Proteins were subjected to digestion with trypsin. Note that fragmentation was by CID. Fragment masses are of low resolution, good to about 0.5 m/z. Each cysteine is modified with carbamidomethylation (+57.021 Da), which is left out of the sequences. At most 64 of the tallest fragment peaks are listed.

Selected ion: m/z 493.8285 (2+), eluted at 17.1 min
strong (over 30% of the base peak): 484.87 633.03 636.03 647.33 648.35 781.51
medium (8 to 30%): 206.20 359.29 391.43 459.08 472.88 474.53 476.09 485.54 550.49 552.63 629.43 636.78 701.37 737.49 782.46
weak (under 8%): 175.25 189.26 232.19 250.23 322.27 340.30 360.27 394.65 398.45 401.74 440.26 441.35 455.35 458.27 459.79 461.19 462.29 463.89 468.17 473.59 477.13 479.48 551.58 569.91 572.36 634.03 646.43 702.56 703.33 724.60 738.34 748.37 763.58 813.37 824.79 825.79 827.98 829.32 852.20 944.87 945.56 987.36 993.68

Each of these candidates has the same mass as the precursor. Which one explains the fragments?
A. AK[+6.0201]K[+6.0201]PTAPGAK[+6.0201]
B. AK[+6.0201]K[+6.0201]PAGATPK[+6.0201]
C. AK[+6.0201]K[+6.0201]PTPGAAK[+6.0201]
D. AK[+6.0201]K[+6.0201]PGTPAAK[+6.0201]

Candidate B: AK[+6.0201]K[+6.0201]PAGATPK[+6.0201].

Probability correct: 99%
Fragment matches: 250.23 is y2; 550.49 is y6; 647.33 is y7; 781.51 is y8; 391.43 is y8^2; 206.20 is b2; 340.30 is b3; 737.49 is b8; 232.19 is y2-18; 462.29 is y5-17; 629.43 is y7-18; 763.58 is y8-18; 189.26 is b2-17; 322.27 is b3-18; 484.87 is p-18^2; 551.58 is y6 13C; 648.35 is y7 13C; 738.34 is b8 13C; 782.46 is y8 13C